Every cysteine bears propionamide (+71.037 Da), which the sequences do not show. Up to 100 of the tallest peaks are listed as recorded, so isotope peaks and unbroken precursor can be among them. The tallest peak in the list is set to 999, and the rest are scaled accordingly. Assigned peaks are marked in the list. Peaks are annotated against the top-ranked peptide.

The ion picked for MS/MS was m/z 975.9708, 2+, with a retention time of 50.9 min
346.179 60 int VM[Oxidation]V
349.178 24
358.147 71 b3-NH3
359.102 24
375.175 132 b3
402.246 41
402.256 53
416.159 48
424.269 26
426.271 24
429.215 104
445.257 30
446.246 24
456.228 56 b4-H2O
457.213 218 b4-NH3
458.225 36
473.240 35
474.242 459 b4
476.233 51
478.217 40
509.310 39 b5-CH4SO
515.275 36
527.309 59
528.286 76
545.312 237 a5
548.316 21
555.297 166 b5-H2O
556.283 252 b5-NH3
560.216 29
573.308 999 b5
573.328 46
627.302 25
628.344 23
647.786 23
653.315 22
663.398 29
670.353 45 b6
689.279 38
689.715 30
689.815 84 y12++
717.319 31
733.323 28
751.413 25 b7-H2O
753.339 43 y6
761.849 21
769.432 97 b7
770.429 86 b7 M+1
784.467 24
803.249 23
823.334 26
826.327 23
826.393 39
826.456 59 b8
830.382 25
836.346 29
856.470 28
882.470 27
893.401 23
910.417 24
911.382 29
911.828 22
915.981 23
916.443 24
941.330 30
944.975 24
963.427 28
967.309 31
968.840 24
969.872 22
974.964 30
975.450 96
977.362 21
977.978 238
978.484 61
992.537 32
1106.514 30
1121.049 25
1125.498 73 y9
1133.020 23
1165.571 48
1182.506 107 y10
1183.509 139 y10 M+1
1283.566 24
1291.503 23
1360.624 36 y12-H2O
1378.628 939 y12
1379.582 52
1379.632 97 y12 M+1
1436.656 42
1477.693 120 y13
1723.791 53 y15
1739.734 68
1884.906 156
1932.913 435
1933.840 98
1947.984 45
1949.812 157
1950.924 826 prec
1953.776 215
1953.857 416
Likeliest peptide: QVM[Oxidation]VVPVGPTCDEYAQK
Probability correct: 0.99
Next best: n/a
Modified residues: oxidation on M3
Precursor mass error: +2.2 ppm
Backbone bonds with an ion: 8 of 16
Protein: Threonine--tRNA ligase 1, cytoplasmic (TARS1, P26639)
Residues: 620-636
Organism: Homo sapiens

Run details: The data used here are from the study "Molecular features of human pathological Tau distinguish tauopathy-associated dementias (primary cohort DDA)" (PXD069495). The sample under study is from Homo sapiens. For digestion, trypsin was used. Measurements were performed with timsTOF Pro as the instrument.